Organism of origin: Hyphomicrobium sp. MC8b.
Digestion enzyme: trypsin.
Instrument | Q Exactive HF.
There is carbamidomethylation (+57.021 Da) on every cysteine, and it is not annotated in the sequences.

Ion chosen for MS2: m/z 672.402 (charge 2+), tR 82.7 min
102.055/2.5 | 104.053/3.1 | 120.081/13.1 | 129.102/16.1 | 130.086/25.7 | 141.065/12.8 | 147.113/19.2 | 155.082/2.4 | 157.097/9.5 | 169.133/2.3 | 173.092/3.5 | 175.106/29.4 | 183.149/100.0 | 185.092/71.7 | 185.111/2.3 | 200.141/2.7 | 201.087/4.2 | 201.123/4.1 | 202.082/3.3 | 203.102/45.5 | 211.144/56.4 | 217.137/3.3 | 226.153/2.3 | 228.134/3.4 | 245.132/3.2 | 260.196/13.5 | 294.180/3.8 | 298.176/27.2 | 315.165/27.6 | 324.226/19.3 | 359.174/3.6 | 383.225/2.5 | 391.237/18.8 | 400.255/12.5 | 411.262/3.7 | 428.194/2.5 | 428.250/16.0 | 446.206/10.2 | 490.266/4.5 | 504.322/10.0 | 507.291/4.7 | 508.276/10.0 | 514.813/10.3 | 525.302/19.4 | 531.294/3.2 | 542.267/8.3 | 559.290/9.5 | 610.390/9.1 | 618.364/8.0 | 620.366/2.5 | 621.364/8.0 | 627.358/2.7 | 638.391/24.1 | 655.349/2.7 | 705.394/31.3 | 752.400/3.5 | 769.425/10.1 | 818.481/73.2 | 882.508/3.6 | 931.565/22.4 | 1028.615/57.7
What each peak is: y1 147.113; y2 260.196; y3 391.237; y4 504.322; y5 618.364; y6 705.394; y7 818.481; y8 931.565; y9 1028.615; y9++ 514.813; b2 203.102; y1-H2O 129.102; y1-NH3 130.086; b2-H2O 185.092; b3-H2O 298.176; a2 175.106; int(IP-CO) 183.149; int(NI-CO) 200.141; int(LS) 201.123; int(SN) 202.082; int(IP) 211.144; int(IM-CO) 217.137; int(NI) 228.134; int(IM) 245.132; int(LSN) 315.165; int(IPI) 324.226; int(NIM) 359.174; int(PILS) 411.262; int(ILSN) 428.250; int(SNIM) 446.206; int(PILSN) 525.302; int(PILSNI) 638.391; imm(M) 104.053
Interpretation: TTIPILSNIMLK, probability 99%
Chemical formula: C61H110N14O17S
Calculated mass: 1342.7894 Da
Explained intensity: 83%
Bonds covered: 10 of 11
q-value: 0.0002
Stretches of unproven order: none